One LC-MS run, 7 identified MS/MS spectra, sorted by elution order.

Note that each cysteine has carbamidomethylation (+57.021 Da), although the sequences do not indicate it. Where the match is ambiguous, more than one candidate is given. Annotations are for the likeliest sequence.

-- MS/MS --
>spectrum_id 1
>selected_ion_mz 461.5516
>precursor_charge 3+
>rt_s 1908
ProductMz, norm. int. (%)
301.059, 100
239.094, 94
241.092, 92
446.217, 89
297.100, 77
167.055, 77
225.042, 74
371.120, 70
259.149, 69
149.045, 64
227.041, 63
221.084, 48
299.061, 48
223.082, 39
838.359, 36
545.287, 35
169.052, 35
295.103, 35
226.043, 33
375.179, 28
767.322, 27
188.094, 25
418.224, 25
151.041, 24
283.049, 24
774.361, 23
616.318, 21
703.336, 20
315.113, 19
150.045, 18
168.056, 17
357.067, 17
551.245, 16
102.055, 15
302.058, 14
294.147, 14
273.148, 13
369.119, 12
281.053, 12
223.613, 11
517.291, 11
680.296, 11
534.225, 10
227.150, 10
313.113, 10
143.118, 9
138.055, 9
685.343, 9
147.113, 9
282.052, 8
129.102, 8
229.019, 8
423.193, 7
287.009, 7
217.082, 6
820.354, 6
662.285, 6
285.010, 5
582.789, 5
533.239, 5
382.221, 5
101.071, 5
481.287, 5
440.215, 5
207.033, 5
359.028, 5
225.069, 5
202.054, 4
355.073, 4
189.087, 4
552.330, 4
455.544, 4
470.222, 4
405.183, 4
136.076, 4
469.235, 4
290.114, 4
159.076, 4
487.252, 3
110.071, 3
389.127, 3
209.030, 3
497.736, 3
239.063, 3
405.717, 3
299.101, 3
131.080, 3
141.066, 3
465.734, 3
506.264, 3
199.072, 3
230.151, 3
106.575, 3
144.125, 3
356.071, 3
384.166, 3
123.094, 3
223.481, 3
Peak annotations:
147.113 → y1 +K
294.147 → y2 +M(ox)
423.193 → y3 +E
551.245 → y4 +Q
680.296 → y5 +E
767.322 → y6 +S
384.166 → y6++
838.359 → y7 +A
375.179 → b3 +RAM(ox)
188.094 → b3++
446.217 → b4 +A
223.613 → b4++
545.287 → b5 +V
273.148 → b5++
616.318 → b6 +A
129.102 → y1-H2O
230.151 → y2-CH4SO
405.183 → y3-H2O
487.252 → y4-CH4SO
533.239 → y4-H2O
534.225 → y4-NH3
662.285 → y5-H2O
774.361 → y7-CH4SO
820.354 → y7-H2O
382.221 → b4-CH4SO
481.287 → b5-CH4SO
685.343 → b7-H2O
418.224 → a4
517.291 → a5
440.215 → p-CH4SO+++
455.544 → p-H2O+++
290.114 → int. AM(ox)A
101.071 → Q immonium
102.055 → E immonium
Proposed peptides:
1. RAM(ox)AVASEQEM(ox)K (confidence 99%)
Formula: C54H95N17O21S2
Theoretical neutral mass: 1381.6330 Da
Precursor mass error: -0.0 ppm
Bond coverage: 9 of 11

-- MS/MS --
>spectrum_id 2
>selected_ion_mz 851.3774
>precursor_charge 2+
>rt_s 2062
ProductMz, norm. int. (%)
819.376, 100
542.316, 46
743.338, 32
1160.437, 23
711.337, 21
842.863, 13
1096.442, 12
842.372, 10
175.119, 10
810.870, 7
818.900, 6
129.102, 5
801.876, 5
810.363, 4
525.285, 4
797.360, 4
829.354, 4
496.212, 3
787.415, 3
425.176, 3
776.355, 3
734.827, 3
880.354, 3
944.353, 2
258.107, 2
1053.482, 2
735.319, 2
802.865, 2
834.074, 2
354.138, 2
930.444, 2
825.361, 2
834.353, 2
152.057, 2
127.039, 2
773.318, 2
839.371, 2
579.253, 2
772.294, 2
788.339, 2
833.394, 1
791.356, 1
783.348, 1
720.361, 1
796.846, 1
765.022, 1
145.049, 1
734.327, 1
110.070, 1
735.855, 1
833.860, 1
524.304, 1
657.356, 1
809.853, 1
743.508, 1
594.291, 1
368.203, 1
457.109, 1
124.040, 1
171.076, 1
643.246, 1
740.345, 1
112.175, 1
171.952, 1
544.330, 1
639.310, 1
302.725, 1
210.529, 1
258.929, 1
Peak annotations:
175.119 → y1 +R
542.316 → y4 +PNR
930.444 → y7 +CID
743.338 → y12++
354.138 → b3 +TDH
425.176 → b4 +A
496.212 → b5 +A
643.246 → b6 +M(ox)
772.294 → b7 +E
1160.437 → b10 +CID
524.304 → y4-H2O
525.285 → y4-NH3
711.337 → y12-CH4SO++
734.327 → y12-H2O++
734.827 → y12-NH3++
579.253 → b6-CH4SO
819.376 → p-CH4SO++
842.372 → p-H2O++
842.863 → p-NH3++
368.203 → int. PNR
110.070 → H immonium
Proposed peptides:
1. TDHAAM(ox)ECIDPNRR (confidence 99%)
Formula: C66H108N24O25S2
Theoretical neutral mass: 1700.7359 Da
Precursor mass error: +2.6 ppm
Bond coverage: 8 of 13

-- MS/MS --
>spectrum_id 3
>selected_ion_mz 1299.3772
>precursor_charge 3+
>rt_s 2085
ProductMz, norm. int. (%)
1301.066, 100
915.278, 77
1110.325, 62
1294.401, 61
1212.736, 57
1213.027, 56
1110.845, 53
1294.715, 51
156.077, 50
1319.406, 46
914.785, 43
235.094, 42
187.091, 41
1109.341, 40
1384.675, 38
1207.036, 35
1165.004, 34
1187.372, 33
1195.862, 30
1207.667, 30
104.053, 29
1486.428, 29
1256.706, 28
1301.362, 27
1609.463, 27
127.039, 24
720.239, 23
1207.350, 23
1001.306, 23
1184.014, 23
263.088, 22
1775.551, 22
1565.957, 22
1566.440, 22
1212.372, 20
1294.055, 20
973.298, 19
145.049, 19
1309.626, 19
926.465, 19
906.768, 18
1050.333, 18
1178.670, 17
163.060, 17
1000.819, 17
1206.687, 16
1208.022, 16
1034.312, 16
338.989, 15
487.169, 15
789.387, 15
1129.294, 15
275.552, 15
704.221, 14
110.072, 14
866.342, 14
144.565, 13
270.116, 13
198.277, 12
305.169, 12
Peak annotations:
156.077 → y1 +H
270.116 → y2 +N
487.169 → y4 +GC
704.221 → y6 +GC
1050.333 → y9 +EGC
1187.372 → y10 +H
720.239 → y12++ +HD
914.785 → y16++
1000.819 → y18++ +GD
1109.341 → y20++ +GC
263.088 → b2 +MM
235.094 → a2
104.053 → M immonium
110.072 → H immonium
Proposed peptides:
1. MMSGGGCSCGCDSCGDGCGDGCGDHDHEGCGCGCNH (confidence 90%)
Formula: C135H202N52O62S11
Theoretical neutral mass: 3895.1180 Da
Precursor mass error: -2.1 ppm
Bond coverage: 11 of 35

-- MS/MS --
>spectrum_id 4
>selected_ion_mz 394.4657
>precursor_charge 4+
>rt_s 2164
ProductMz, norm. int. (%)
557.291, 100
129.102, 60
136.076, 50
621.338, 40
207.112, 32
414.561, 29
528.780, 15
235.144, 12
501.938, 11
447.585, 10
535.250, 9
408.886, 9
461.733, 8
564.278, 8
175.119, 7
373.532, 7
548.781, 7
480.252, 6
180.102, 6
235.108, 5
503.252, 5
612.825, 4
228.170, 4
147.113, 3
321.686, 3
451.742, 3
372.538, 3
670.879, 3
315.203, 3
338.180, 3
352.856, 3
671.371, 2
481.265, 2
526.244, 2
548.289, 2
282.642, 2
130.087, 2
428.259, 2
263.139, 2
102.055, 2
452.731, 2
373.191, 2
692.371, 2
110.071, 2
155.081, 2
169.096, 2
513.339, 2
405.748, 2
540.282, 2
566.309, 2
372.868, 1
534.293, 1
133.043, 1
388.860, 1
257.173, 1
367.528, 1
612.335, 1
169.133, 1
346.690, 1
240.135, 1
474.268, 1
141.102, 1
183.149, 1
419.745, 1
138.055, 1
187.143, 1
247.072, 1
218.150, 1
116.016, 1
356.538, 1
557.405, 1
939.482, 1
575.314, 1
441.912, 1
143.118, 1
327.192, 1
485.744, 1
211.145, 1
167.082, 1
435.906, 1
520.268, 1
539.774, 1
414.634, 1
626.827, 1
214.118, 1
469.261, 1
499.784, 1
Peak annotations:
175.119 → y1 +R
575.314 → y5
451.742 → y8++ +NGR
480.252 → y9++ +G
528.780 → y10++ +P
352.856 → y10+++
557.291 → y11++ +G
621.338 → y12++ +K
414.561 → y12+++
670.879 → y13++ +V
447.585 → y13+++
501.938 → y14+++ +Y
235.108 → b2 +AY
428.259 → y4-H2O
520.268 → y10-NH3++
548.289 → y11-H2O++
548.781 → y11-NH3++
612.335 → y12-H2O++
612.825 → y12-NH3++
207.112 → a2
155.081 → int. GP
228.170 → int. VK
235.144 → int. YV-CO
263.139 → int. YV
102.055 → E immonium
136.076 → Y immonium
Proposed peptides:
1. AYVKGPGNGRESAIR (confidence 99%)
Formula: C67H111N23O21
Theoretical neutral mass: 1573.8325 Da
Precursor mass error: +0.8 ppm
Bond coverage: 9 of 14

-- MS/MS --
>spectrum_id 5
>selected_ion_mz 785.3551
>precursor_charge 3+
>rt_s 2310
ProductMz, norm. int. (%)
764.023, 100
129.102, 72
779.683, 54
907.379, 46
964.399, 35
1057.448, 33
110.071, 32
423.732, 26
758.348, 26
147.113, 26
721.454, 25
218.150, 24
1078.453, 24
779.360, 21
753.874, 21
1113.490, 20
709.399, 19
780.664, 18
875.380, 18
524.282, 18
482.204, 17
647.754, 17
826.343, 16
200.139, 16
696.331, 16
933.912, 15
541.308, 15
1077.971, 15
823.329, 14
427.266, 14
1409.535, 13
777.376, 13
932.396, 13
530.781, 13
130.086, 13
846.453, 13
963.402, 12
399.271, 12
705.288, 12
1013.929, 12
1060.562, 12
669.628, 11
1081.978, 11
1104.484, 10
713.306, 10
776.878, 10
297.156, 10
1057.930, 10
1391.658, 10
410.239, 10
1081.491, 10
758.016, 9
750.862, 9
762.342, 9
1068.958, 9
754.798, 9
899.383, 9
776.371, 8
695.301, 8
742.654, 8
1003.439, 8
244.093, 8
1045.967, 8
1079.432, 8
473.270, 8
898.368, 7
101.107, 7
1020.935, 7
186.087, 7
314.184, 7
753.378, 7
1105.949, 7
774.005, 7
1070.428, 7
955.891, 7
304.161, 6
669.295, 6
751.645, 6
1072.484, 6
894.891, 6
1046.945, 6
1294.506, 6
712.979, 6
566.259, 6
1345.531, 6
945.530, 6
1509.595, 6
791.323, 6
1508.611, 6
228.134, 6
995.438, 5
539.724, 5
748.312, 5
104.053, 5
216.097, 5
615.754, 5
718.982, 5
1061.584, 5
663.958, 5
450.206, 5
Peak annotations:
147.113 → y1 +K
218.150 → y2 +A
566.259 → y5 +SNM(ox)
695.301 → y6 +E
826.343 → y7 +M
963.402 → y8 +H
482.204 → y8++
539.724 → y9++ +D
1294.506 → y11 +SE
647.754 → y11++
1409.535 → y12 +D
1508.611 → y13 +V
754.798 → y13++
823.329 → y14++ +H
907.379 → y16++ +PA
964.399 → y17++ +N
1020.935 → y18++ +I
1077.971 → y19++ +N
718.982 → y19+++
1113.490 → y20++ +A
742.654 → y20+++
200.139 → b2 +KA
314.184 → b3 +N
427.266 → b4 +I
541.308 → b5 +N
709.399 → b7 +PA
846.453 → b8 +H
423.732 → b8++
945.530 → b9 +V
473.270 → b9++
1060.562 → b10 +D
530.781 → b10++
1391.658 → b13 +SED
696.331 → b13++
894.891 → b16++ +HME
995.438 → b18++ +SN
1068.958 → b19++ +M(ox)
1104.484 → b20++ +A
129.102 → y1-H2O
130.086 → y1-NH3
762.342 → y7-CH4SO
450.206 → y8-CH4SO++
615.754 → y11-CH4SO++
1345.531 → y12-CH4SO
875.380 → y16-CH4SO++
898.368 → y16-H2O++
932.396 → y17-CH4SO++
955.891 → y17-NH3++
1045.967 → y19-CH4SO++
297.156 → b3-NH3
410.239 → b4-NH3
524.282 → b5-NH3
101.107 → a1
399.271 → a4
764.023 → p-CH4SO+++
779.360 → p-H2O+++
779.683 → p-NH3+++
186.087 → int. AN
228.134 → int. NI
104.053 → M immonium
110.071 → H immonium
Proposed peptides:
1. KANINPAHVDSEDHMESNM(ox)AK (confidence 99%)
Formula: C95H152N30O36S2
Theoretical neutral mass: 2353.0427 Da
Precursor mass error: +0.3 ppm
Bond coverage: 17 of 20

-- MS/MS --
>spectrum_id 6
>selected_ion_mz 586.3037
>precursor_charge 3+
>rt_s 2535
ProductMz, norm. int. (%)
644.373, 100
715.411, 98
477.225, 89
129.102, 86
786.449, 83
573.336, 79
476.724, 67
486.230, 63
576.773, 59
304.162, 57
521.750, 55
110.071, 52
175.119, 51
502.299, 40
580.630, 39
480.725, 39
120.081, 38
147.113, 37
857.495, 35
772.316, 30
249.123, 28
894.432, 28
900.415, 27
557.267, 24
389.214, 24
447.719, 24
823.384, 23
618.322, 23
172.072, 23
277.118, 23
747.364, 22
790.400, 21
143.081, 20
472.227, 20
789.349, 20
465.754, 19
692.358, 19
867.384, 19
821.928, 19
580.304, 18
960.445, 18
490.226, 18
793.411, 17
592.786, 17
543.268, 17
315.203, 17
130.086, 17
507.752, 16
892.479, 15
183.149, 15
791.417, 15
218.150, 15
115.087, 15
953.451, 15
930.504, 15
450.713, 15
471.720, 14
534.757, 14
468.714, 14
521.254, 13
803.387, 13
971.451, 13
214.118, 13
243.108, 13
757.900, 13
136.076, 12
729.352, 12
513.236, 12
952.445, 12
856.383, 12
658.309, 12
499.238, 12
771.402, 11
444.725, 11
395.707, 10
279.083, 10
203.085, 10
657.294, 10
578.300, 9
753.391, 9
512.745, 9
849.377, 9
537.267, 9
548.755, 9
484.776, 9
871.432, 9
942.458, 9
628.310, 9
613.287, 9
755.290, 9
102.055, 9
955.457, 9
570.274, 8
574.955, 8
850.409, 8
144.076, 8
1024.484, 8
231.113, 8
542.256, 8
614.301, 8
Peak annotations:
175.119 → y1 +R
389.214 → y3 +VD
502.299 → y4 +L
573.336 → y5 +A
644.373 → y6 +A
715.411 → y7 +A
786.449 → y8 +A
757.900 → y14++
793.411 → y15++ +A
821.928 → y16++ +G
172.072 → b2 +NG
243.108 → b3 +A
657.294 → b6 +ERE
772.316 → b7 +D
900.415 → b8 +K
450.713 → b8++
971.451 → b9 +A
486.230 → b9++
521.750 → b10++ +A
557.267 → b11++ +A
592.786 → b12++ +A
628.310 → b13++ +A
484.776 → y10-NH3++
755.290 → b7-NH3
953.451 → b9-H2O
477.225 → b9-H2O++
1024.484 → b10-H2O
512.745 → b10-H2O++
513.236 → b10-NH3++
548.755 → b11-NH3++
144.076 → a2
580.304 → p-H2O+++
580.630 → p-NH3+++
115.087 → int. AA-CO
143.081 → int. AA
214.118 → int. AAA
102.055 → E immonium
Proposed peptides:
1. NGAEREDKAAAAALVDR (confidence 99%)
Formula: C71H121N25O27
Theoretical neutral mass: 1755.8864 Da
Precursor mass error: +1.6 ppm
Bond coverage: 13 of 16
Likely co-fragmented peptide: EFFEKADER/2 at m/z 585.78, with b2 277.118, y2 304.162, y4 490.226, y5 618.322, y6 747.364, b7 867.384, y7 894.432

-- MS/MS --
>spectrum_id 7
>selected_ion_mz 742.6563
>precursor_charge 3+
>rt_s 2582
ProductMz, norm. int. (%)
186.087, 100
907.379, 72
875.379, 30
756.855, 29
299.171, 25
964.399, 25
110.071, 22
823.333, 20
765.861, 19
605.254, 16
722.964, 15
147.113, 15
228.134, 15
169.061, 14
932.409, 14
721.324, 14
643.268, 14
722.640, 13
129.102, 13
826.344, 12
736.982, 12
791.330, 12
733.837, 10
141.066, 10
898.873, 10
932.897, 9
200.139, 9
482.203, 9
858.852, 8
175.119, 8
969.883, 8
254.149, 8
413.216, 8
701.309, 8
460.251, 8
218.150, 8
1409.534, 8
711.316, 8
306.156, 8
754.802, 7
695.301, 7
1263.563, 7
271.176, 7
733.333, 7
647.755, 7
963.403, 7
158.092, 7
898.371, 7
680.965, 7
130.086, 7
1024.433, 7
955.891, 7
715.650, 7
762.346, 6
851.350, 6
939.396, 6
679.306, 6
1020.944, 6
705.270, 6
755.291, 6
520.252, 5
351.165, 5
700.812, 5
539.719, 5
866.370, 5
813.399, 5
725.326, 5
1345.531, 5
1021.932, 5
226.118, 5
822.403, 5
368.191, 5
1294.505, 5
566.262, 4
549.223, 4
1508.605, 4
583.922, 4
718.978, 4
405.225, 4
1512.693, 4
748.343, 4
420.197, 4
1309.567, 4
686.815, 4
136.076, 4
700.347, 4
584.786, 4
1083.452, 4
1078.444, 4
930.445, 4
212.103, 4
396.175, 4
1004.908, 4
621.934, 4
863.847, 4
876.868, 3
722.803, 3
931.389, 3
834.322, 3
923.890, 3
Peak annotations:
147.113 → y1 +K
218.150 → y2 +A
566.262 → y5 +SNM(ox)
695.301 → y6 +E
826.344 → y7 +M
963.403 → y8 +H
482.203 → y8++
539.719 → y9++ +D
1294.505 → y11 +SE
647.755 → y11++
1409.534 → y12 +D
705.270 → y12++
1508.605 → y13 +V
754.802 → y13++
823.333 → y14++ +H
858.852 → y15++ +A
907.379 → y16++ +P
964.399 → y17++ +N
643.268 → y17+++
1020.944 → y18++ +I
680.965 → y18+++
718.978 → y19+++ +N
186.087 → b2 +AN
299.171 → b3 +I
413.216 → b4 +N
1263.563 → b12
700.812 → b13++ +H
931.389 → b17++
1004.908 → b18++ +M(ox)
129.102 → y1-H2O
130.086 → y1-NH3
200.139 → y2-H2O
762.346 → y7-CH4SO
1345.531 → y12-CH4SO
722.803 → y13-CH4SO++
791.330 → y14-CH4SO++
875.379 → y16-CH4SO++
898.371 → y16-H2O++
898.873 → y16-NH3++
955.891 → y17-NH3++
169.061 → b2-NH3
700.347 → b7-H2O
158.092 → a2
271.176 → a3
721.324 → p-CH4SO+++
736.982 → p-NH3+++
212.103 → int. NP
228.134 → int. NI
306.156 → int. PAH
405.225 → int. PAHV
420.197 → int. NPAH
520.252 → int. PAHVD
110.071 → H immonium
701.309 → b13++ isotope
Proposed peptides:
1. ANINPAHVDSEDHMESNM(ox)AK (confidence 95%)
Formula: C89H140N28O35S2
Theoretical neutral mass: 2224.9477 Da
Precursor mass error: -0.3 ppm
Bond coverage: 17 of 19

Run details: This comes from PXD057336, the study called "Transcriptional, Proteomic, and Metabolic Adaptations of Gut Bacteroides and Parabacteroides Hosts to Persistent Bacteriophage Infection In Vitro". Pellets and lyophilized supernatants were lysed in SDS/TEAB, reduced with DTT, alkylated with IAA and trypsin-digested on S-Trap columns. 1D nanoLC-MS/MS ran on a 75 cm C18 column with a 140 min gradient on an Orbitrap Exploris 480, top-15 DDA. Digestion enzyme: trypsin. MS instrument: Orbitrap Exploris 480 | fragmentation: HCD.